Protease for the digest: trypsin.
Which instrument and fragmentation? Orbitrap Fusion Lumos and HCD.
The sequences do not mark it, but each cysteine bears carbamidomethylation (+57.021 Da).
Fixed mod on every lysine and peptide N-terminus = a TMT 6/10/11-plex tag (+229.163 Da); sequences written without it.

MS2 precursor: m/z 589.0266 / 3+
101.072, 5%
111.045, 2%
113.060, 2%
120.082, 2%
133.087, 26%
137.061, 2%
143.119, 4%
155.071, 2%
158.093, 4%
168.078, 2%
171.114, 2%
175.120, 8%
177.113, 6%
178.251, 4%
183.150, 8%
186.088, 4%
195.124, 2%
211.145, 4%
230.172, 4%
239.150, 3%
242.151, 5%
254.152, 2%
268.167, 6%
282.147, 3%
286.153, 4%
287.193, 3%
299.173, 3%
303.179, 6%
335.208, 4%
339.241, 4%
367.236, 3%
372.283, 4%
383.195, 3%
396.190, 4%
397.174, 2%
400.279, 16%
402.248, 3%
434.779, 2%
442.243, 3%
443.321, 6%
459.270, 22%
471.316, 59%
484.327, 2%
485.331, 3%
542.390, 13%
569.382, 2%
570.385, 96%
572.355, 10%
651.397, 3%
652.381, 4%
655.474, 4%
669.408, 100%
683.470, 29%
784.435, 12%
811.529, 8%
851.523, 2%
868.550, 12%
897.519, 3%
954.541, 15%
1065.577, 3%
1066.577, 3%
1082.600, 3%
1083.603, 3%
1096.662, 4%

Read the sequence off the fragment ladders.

Precursor neutral mass is 1764.058 Da (m/z 589.0266, charge state 3+).

y series read C-terminus first; origin at water plus a proton (19.018):
y1 175.120: +156.102 = R
y 303.179: +128.059 = possibly Q, or A + G (order not shown)
y 402.248: +99.069 = V
y 459.270: +57.022 = G
y 572.355: +113.085 = L/I
y 669.408: +97.053 = P
y 784.435: +115.027 = D
y 897.519: +113.084 = L/I
y 954.541: +57.022 = G
y 1082.600: +128.059 = Q
Gap between the last y ion and the whole peptide (MH+): 682.47 = residues left unassigned

Series: b; read from: N-terminus; start: a proton (1.007):
b1 287.193: +286.186 = G with the terminal +229.16
b2 400.279: +113.086 = L/I
b3 471.316: +71.037 = A
b4 570.385: +99.069 = V
b5 683.470: +113.085 = L/I
b6 811.529: +128.059 = Q
b7 868.550: +57.021 = G
b9 1096.662: +228.112 = possibly D + L/I, or E + V, or M + P (order not shown)

Partial sequence: GLAVLQGLDPLGV<128.059>R. L is written for L/I.

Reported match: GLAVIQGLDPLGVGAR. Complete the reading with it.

GA weighs 128.059, for the gap of 128.059.
Whole peptide: calculated 1764.046 Da, measured 1764.058.

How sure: 99%
Marked peaks: 101.072 (immonium Q); 143.119 (int. AV-CO); 158.093 (y1-NH3); 171.114 (int. AV); 175.120 (y1); 183.150 (int. PL-CO); 186.088 (int. QG); 211.145 (int. PL); 230.172 (cleaved tag); 242.151 (int. IQ); 268.167 (int. PLG); 286.153 (y3-NH3); 287.193 (b1); 299.173 (int. IQG); 303.179 (y3); 335.208 (y7++); 367.236 (int. PLGV); 372.283 (a2); 383.195 (int. GLDP); 400.279 (b2); 402.248 (y4); 442.243 (y5-NH3); 443.321 (a3); 459.270 (y5); 471.316 (b3); 542.390 (a4); 570.385 (b4); 572.355 (y6); 652.381 (y7-NH3); 655.474 (a5); 669.408 (y7); 683.470 (b5); 784.435 (y8); 811.529 (b6); 851.523 (b7-NH3); 868.550 (b7); 897.519 (y9); 954.541 (y10); 1065.577 (y11-NH3); 1066.577 (y11-NH3 M+1); 1082.600 (y11); 1083.603 (y11 M+1); 1096.662 (b9)